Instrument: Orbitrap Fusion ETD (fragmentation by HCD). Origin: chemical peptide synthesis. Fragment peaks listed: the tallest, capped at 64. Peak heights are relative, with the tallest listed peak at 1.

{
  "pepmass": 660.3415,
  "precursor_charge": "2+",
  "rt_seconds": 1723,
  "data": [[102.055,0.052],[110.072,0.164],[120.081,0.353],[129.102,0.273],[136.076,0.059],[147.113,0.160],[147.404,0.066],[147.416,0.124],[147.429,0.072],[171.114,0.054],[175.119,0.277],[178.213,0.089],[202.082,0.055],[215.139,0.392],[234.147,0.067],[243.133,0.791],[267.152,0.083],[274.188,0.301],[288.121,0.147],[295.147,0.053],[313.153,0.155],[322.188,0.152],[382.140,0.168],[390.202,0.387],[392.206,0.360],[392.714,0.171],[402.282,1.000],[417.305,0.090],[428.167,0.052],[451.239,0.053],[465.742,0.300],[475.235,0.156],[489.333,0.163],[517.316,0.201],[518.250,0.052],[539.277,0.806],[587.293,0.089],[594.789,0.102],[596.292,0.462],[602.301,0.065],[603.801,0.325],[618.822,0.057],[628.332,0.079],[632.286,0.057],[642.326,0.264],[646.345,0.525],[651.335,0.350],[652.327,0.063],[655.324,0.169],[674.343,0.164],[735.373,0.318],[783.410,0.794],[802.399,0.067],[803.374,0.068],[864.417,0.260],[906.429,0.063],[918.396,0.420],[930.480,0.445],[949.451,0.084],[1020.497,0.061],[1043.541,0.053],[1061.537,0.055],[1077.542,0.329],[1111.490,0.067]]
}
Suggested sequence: LEFFHEDVRK
How sure: 99%
Calculated monoisotopic mass: 1318.6670 Da
Intensity explained: 67%
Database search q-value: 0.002
Cleavage: one end was not made by the enzyme
Fragment ions: 102.055 [imm(E)], 110.072 [imm(H)], 120.081 [imm(F)], 129.102 [y1-H2O], 147.113 [y1], 215.139 [a2], 243.133 [b2], 267.152 [internal-FF-CO], 295.147 [internal-FF], 382.140 [internal-HED], 390.202 [b3], 392.206 [y6++], 392.714 [y6++ isotope], 402.282 [y3], 465.742 [y7++], 517.316 [y4], 539.277 [y8++], 587.293 [b9++], 594.789 [y9-H2O++], 603.801 [y9++], 628.332 [y5-H2O], 646.345 [y5], 651.335 [precursor-H2O++], 783.410 [y6], 803.374 [b6], 918.396 [b7], 930.480 [y7], 1077.542 [y8]